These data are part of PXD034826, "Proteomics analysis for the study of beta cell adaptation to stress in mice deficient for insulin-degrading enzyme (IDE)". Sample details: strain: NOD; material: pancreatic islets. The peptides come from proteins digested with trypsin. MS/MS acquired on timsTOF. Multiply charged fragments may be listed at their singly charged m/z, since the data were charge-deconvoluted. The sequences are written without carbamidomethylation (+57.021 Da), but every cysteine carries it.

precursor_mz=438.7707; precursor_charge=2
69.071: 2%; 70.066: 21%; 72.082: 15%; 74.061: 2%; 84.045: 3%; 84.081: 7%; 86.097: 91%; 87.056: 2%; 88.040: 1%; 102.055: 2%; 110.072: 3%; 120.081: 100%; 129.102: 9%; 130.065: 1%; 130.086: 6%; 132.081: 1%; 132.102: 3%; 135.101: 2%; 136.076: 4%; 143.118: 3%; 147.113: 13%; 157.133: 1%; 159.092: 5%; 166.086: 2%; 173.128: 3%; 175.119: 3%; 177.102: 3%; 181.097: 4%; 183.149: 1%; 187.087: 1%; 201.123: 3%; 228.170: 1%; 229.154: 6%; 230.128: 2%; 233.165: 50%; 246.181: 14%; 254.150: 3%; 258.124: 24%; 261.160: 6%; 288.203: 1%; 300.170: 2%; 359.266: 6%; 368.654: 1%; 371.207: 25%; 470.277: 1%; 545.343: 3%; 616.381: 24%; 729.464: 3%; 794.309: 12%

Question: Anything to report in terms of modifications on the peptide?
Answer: No, nothing to report.

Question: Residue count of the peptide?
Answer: Length: 7 residues.

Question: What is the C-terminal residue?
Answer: Residue: lysine (K).

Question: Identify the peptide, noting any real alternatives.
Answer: FIAWLVK [confident, 98%]

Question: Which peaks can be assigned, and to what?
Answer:
Imm-V: 72.082
Imm-K-NH3: 84.081
Imm-L/I: 86.097
Imm-F: 120.081
y(1)-H2O: 129.102
y(1)-NH3: 130.086
y(1): 147.113
Imm-W: 159.092
y(2)-H2O: 228.170
y(2)-NH3: 229.154
int. AW-CO: 230.128
a(2): 233.165
y(2): 246.181
int. AW: 258.124
b(2): 261.160
int. WL: 300.170
y(3): 359.266
int. IAW: 371.207
int. AWLV: 470.277
y(4): 545.343
y(5): 616.381
y(6): 729.464

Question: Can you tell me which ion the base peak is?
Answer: Peak m/z 120.081 -> Imm-F: the immonium ion of phenylalanine.

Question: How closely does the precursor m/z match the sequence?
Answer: Calculated m/z 438.7707 implies an error of -0.1 ppm.

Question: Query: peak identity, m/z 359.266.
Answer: m/z 359.266 is y(3): the last 3 residues (LVK), charge 1+.

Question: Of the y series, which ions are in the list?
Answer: y1, y2, y3, y4, y5 and y6.